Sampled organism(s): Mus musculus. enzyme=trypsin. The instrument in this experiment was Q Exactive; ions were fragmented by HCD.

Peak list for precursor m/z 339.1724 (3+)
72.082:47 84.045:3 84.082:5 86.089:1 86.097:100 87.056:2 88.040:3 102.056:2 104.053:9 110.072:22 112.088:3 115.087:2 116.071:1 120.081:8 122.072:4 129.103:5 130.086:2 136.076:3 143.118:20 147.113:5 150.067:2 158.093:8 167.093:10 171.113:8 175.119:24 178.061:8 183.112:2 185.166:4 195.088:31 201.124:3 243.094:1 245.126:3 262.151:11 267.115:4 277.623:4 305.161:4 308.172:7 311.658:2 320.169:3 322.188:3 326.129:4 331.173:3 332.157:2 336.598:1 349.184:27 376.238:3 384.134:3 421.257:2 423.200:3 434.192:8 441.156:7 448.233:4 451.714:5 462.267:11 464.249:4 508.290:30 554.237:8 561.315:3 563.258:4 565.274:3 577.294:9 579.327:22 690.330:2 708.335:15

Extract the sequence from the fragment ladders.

The precursor appears at m/z 339.1724 with charge 3+; its neutral mass is 1014.495 Da.

y ladder, starting at 19.018 for water plus a proton, read from the C-terminus:
y1 175.119: +156.101 = R
y2 262.151: +87.032 = S
y3 349.184: +87.033 = S
y4 462.267: +113.083 = L/I
y5 577.294: +115.027 = D
y6 708.335: +131.041 = M
MH+ - last y ion: 307.17 = a gap (residues unknown)

Beginning at a proton (1.007), read the b ions from the N-terminus:
b2 171.113: +170.106 = a gap that may be A + V, or G + L/I (this step gives no order)
b3 308.172: +137.059 = H
b5 554.237: +246.065 = a gap that may be D + M (this step gives no order)

These steps get as far as (170.106 Da)HMDLSSR, leaving the gaps open. Each L may be isoleucine.

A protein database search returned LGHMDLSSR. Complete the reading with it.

The gap of 170.106 is LG, calculated 170.106.
Calculated mass 1014.492 Da; observed 1014.495 Da.

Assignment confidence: 99%
Assigned peaks:
y1: 175.119
y2: 262.151
y3: 349.184
y4: 462.267
y5: 577.294
y6: 708.335
y7^2+: 423.200
y8^2+: 451.714
b2: 171.113
b3: 308.172
b5: 554.237
b5^2+: 277.623
y1-NH3: 158.093
y2-NH3: 245.126
y3-H2O: 331.173
y3-NH3: 332.157
y6-H2O: 690.330
a2: 143.118
int GH-CO: 167.093
int LS-H2O: 183.112
int GH: 195.088
int LS: 201.124
int GHM: 326.129
int HMD: 384.134
int GHMD: 441.156
immonium L/I: 86.097
immonium D: 88.040
immonium M: 104.053
immonium H: 110.072
immonium R-NH3: 112.088